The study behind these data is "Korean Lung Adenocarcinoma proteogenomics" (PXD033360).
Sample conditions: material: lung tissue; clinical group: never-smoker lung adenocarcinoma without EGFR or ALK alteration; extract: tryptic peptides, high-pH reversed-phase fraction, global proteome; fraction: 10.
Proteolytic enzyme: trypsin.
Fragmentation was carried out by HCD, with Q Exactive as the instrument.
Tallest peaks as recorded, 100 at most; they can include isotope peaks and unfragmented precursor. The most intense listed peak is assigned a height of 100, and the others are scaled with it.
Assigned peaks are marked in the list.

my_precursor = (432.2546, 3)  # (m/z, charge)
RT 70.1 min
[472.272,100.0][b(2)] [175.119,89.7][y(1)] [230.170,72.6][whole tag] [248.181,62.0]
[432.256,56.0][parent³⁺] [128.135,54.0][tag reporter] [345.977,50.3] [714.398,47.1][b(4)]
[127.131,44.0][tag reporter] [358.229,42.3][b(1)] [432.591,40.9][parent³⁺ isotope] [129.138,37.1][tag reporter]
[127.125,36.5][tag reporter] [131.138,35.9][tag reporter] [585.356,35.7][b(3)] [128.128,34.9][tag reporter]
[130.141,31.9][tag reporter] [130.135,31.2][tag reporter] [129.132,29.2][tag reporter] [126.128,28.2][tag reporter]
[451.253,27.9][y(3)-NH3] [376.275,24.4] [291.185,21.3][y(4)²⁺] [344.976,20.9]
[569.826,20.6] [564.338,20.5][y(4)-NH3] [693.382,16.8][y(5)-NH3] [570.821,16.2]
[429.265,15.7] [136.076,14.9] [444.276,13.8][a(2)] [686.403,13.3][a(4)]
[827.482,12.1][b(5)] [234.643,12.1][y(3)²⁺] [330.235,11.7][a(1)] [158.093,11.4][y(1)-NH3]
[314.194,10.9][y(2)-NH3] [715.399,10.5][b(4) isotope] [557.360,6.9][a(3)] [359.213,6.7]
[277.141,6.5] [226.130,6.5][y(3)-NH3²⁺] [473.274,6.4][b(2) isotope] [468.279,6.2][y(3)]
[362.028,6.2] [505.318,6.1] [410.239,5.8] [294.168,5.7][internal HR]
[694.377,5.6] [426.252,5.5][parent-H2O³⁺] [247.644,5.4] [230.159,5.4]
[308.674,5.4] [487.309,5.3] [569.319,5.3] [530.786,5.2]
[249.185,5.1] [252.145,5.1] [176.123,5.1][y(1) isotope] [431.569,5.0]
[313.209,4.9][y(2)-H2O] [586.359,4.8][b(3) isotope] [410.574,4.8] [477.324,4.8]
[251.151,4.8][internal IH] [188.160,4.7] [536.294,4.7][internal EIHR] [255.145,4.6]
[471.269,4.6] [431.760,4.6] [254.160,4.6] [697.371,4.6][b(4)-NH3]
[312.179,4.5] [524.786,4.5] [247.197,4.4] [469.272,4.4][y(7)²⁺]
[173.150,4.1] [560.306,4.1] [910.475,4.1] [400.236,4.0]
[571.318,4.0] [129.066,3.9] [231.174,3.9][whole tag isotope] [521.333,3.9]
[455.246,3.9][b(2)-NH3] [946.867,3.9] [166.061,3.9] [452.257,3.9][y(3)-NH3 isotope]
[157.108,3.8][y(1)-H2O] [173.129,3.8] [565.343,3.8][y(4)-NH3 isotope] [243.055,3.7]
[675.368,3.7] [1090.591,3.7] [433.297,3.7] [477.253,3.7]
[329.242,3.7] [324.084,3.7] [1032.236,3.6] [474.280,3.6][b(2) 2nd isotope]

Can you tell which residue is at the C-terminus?
R (arginine).

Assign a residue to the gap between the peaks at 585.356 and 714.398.
A residue mass of 129.043, that of glutamate (E), matches the observed gap of 129.042.

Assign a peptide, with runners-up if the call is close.
(+229.16)-QNLEIHRR
Assignment confidence: firm, 98%

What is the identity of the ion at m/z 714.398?
The annotation at m/z 714.398 is b(4), which stands for the first 4 residues (QNLE), charge 1+.

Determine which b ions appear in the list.
b1, b2, b3, b4 and b5.

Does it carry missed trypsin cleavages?
Count: 1. Location: after R7.